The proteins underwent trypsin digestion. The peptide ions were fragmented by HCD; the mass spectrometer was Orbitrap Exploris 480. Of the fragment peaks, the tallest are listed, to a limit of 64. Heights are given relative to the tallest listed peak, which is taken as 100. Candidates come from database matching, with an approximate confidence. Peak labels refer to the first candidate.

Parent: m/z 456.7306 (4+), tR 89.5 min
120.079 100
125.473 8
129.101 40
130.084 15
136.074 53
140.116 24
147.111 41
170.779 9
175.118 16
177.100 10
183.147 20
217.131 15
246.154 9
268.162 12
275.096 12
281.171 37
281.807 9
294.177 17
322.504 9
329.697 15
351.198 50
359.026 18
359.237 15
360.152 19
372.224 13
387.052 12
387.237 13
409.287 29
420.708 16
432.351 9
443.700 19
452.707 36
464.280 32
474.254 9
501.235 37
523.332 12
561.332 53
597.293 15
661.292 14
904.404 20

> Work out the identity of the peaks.
* 147.11 = y1 +K
* 294.18 = y2 +F
* 351.20 = y3 +G
* 464.28 = y4 +L
* 561.33 = y5 +P
* 281.17 = y5 2+
* 661.29 = b5
* 904.40 = b7 +KD
* 452.71 = b7 2+
* 501.24 = b8 2+ +P
* 129.10 = y1-H2O
* 130.08 = y1-NH3
* 597.29 = b5-CH4SO
* 443.70 = b7-H2O 2+
* 268.16 = PLG internal
* 360.15 = DPF internal
* 120.08 = imm F

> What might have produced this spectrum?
{"M[+15.9949]RELDKDPFDPLGFK": "99%"}

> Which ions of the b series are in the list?
b5, b7 and b8.